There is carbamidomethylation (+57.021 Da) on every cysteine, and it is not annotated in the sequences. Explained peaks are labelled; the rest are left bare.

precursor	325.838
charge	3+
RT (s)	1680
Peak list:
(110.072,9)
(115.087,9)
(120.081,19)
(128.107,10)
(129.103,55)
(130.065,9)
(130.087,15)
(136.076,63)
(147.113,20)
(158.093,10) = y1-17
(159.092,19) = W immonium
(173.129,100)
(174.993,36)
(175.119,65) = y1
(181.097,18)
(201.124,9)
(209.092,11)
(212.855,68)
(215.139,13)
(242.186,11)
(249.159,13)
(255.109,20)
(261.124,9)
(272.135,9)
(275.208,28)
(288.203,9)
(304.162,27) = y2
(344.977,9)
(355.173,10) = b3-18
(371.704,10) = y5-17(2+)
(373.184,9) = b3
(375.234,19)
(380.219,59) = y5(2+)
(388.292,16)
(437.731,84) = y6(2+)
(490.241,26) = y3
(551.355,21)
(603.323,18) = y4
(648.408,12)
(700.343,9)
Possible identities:
* TDRLWER, firm, 99%
Mods: none | Intensity explained: 34% | Cleavages seen: 6 of 6 | Protein: ATP-dependent RNA helicase DDX1 (DDX1, Q92499) | Observed mass: 974.492 Da

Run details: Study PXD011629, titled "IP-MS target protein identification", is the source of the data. Sample conditions: material: SDS-PAGE gel band of immunoprecipitate; treatment: immunoprecipitation with monoclonal antibody; extract: antibody pull-down, in-gel digest. The protein sample was treated with trypsin for digestion. Frag. method: HCD.